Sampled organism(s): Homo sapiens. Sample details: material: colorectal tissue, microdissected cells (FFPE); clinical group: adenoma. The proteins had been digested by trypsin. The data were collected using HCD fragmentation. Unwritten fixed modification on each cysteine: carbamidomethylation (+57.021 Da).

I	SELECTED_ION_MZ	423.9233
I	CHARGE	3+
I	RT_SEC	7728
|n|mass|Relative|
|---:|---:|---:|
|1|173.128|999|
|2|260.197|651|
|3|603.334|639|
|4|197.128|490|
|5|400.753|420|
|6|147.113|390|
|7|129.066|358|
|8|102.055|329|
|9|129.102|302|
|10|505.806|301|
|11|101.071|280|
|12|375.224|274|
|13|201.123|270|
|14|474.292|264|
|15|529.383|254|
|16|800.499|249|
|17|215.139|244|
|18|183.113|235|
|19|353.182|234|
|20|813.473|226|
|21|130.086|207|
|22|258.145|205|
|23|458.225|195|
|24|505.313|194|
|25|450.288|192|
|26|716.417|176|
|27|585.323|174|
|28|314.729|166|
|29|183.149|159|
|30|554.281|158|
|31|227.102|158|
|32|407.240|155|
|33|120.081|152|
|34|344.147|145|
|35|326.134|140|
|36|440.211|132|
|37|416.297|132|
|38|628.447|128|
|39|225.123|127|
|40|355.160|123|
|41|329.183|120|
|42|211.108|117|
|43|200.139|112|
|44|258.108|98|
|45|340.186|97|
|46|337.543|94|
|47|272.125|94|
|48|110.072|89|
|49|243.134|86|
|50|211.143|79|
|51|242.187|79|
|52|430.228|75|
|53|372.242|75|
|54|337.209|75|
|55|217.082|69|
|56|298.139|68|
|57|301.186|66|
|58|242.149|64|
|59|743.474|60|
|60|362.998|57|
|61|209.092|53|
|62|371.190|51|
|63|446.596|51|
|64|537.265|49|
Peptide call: EIQVGDVIRLK
Match confidence: 99%
Not ruled out: none close
Formula: C56H100N16O17 | Calculated monoisotopic mass: 1268.7452 Da | Cleavages seen: 9 of 10 | Precursor neutral mass: 1268.748 Da | Order taken from the database: E1-I2
What each peak is:
101.071,imm Q
102.055,a1
129.102,y1-H2O
130.086,y1-NH3
147.113,y1
200.139,y3-NH3^2
215.139,a2
225.123,b2-H2O
242.187,y2-H2O
243.134,b2
260.197,y2
272.125,int. VGD
314.729,y5^2
353.182,b3-H2O
371.190,b3
372.242,y6^2
400.753,y7^2
416.297,y3
450.288,y8^2
505.313,y9-H2O^2
505.806,y9-NH3^2
529.383,y4
628.447,y5
743.474,y6
800.499,y7